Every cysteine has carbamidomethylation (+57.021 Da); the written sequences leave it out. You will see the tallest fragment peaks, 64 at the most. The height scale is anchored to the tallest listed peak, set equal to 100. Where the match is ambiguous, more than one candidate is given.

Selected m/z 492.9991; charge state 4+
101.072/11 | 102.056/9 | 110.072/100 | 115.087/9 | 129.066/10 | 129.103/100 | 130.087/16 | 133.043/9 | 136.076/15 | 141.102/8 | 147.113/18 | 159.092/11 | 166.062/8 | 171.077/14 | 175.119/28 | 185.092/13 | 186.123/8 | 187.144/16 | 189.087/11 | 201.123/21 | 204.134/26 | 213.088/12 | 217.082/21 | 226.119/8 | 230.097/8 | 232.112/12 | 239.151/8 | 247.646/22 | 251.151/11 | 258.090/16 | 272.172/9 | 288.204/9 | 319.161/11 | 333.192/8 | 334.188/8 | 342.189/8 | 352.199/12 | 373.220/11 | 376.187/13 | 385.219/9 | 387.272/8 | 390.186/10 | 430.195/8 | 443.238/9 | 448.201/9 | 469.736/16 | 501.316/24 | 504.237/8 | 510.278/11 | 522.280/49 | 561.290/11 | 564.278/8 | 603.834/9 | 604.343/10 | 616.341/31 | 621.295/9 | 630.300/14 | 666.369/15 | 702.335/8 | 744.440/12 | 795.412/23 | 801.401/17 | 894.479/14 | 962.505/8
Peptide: VREHPCVESMKDNVLR (firm, 99%)
Modifications: only the fixed ones
Theoretical neutral mass: 1967.9669 Da
Explained intensity: 32%
Cleavages seen: 10 of 15
Protein match: TGF-beta receptor type-2 (TGFBR2, P37173)
Organism: Homo sapiens
Neutral mass: 1967.967 Da
Ions assigned:
101.072/11 = none | 102.056/9 = Imm-E | 110.072/100 = Imm-H | 115.087/9 = none | 129.066/10 = none | 129.103/100 = none | 130.087/16 = none | 133.043/9 = Imm-C(cam) | 136.076/15 = none | 141.102/8 = none | 147.113/18 = none | 159.092/11 = none | 166.062/8 = none | 171.077/14 = none | 175.119/28 = y1 | 185.092/13 = none | 186.123/8 = none | 187.144/16 = none | 189.087/11 = none | 201.123/21 = none | 204.134/26 = none | 213.088/12 = none | 217.082/21 = none | 226.119/8 = none | 230.097/8 = none | 232.112/12 = none | 239.151/8 = b2-NH3 | 247.646/22 = none | 251.151/11 = none | 258.090/16 = none | 272.172/9 = none | 288.204/9 = y2 | 319.161/11 = none | 333.192/8 = none | 334.188/8 = none | 342.189/8 = none | 352.199/12 = none | 373.220/11 = none | 376.187/13 = none | 385.219/9 = b3 | 387.272/8 = y3 | 390.186/10 = b6++ | 430.195/8 = none | 443.238/9 = none | 448.201/9 = none | 469.736/16 = none | 501.316/24 = y4 | 504.237/8 = b8++ | 510.278/11 = none | 522.280/49 = b4 | 561.290/11 = none | 564.278/8 = none | 603.834/9 = none | 604.343/10 = none | 616.341/31 = y5 | 621.295/9 = none | 630.300/14 = none | 666.369/15 = none | 702.335/8 = none | 744.440/12 = y6 | 795.412/23 = none | 801.401/17 = none | 894.479/14 = none | 962.505/8 = y8

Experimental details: The sample comes from Homo sapiens. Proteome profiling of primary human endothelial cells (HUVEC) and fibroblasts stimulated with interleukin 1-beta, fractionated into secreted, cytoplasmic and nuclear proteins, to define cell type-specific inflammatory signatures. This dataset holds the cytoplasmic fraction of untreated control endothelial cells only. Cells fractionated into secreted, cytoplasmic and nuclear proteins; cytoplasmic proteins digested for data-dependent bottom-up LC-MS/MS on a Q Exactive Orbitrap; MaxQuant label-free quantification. Sample details: strain: HUVEC (primary human umbilical vein endothelial cells); material: endothelial cells; extract: cytoplasmic protein fraction; treatment: untreated control; method: Q Exactive, data-dependent acquisition, label-free. The sample was digested using trypsin. Spectra were acquired by HCD fragmentation.